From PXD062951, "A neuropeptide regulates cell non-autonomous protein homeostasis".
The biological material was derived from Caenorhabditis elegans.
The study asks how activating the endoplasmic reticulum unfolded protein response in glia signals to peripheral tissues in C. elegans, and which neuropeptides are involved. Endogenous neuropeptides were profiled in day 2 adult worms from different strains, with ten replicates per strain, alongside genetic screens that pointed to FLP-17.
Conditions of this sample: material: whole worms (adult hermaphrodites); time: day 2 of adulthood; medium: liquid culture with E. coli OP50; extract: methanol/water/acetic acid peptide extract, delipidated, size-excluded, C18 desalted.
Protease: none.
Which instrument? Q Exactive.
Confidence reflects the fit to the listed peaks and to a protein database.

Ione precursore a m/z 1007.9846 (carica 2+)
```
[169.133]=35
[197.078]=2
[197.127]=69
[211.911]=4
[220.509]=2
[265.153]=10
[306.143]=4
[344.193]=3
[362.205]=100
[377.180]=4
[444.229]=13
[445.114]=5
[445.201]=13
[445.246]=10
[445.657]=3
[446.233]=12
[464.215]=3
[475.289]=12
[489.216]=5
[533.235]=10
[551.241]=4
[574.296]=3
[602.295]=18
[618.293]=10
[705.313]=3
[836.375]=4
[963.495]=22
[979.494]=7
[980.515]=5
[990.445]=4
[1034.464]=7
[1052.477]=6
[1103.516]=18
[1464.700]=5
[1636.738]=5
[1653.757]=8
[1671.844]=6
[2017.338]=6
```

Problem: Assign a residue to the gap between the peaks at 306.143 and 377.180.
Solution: The two peaks differ by 71.037; this matches alanine (A), residue mass 71.037.

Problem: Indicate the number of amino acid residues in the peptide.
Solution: The peptide is 19 residues long.

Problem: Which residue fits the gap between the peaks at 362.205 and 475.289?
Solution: The separation is 113.084, consistent with leucine or isoleucine (L/I) at residue mass 113.084.

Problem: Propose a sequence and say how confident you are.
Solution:
1) SAFASSPGLSM[+15.9949]PPYMIPVF (almost certain)

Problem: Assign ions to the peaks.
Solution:
m/z 169.13: int(PV-CO)
m/z 197.13: int(PV)
m/z 265.15: y2+
m/z 306.14: b3+
m/z 344.19: y3-H2O+
m/z 362.21: y3+
m/z 377.18: b4+
m/z 464.22: b5+
m/z 475.29: y4+
m/z 489.22: int(PPYM)
m/z 533.24: b6-H2O+
m/z 551.24: b6+
m/z 602.30: int(PPYMI)
m/z 705.31: b8+
m/z 963.50: y8+
m/z 1034.46: b11-H2O+
m/z 1653.76: b16+

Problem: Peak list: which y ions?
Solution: y2, y3, y4 and y8.